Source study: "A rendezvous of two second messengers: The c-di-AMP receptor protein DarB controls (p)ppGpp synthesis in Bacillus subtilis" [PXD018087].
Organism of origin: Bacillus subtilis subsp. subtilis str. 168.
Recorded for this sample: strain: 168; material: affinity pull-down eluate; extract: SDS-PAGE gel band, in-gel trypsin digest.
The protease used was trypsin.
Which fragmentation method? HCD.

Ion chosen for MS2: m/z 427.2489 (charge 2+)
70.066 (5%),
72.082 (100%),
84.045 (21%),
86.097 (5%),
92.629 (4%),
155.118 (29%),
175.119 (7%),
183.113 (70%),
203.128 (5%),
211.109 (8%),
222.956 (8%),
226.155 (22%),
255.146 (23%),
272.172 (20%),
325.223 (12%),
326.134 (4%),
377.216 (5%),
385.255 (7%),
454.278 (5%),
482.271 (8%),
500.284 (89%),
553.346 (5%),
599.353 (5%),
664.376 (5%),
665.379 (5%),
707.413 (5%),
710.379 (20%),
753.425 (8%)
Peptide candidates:
#1 KQPDLPR - 0.90
Chemical formula: C37H64N12O11
Monoisotopic mass: 852.4818 Da
Intensity explained: 36%
Backbone bonds with an ion: 4 of 6
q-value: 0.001
Protein match: Branched-chain amino acid permease BcaP (bcaP, O07576)
Position in protein: 403-409
Protein's organism: Bacillus subtilis
Precursor neutral mass: 852.483 Da
Stretches of unproven order: K1-P3
Ions assigned: y4 at 500.284, y2-NH3 at 255.146, Imm-Q-NH3 at 84.045, y2 at 272.172, y4-H2O at 482.271, y1 at 175.119, y3 at 385.255, Imm-L/I at 86.097, Imm-P at 70.066